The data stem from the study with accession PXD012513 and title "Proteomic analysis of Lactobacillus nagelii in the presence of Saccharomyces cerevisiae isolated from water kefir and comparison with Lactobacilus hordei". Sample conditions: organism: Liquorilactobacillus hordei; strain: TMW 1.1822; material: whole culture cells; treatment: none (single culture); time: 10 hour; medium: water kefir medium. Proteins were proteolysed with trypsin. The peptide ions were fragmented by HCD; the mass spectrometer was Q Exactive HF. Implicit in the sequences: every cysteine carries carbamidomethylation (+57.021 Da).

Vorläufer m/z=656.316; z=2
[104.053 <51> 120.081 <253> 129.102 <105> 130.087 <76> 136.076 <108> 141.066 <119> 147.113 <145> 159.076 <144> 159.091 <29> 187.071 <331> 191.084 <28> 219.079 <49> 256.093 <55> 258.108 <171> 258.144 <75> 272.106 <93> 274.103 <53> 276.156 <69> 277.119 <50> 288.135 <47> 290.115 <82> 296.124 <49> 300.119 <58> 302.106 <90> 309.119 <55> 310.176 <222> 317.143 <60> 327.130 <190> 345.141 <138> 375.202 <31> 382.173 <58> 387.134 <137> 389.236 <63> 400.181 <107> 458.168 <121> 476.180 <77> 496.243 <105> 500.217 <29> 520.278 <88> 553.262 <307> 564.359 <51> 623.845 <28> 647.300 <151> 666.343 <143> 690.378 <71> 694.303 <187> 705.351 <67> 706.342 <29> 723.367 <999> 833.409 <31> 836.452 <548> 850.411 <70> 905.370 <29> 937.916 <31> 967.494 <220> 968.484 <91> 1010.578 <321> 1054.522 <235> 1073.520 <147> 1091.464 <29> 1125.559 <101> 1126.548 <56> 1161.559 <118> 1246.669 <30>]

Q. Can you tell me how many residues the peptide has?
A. Number of residues: 13.

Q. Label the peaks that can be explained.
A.
104.05 Imm-M
129.10 y1-18
130.09 y1-17
136.08 Imm-Y
147.11 y1
159.08 a2
187.07 b2
191.08 internal SM-28
219.08 internal SM
256.09 internal DAS-18
258.11 b3
272.11 internal ASM-18
274.10 internal DAS
290.12 internal ASM
310.18 y2
317.14 a4
327.13 b4-18
345.14 b4
458.17 b5-18
476.18 b5
496.24 y4
553.26 y5
666.34 y6
705.35 y7-18
706.34 y7-17
723.37 y7
836.45 y8
967.49 y9
1054.52 y10
1125.56 y11

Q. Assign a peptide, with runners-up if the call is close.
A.
1. ADASMLGLGGEYK 0.99

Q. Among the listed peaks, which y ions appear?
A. y1, y2, y4, y5, y6, y7, y8, y9, y10 and y11.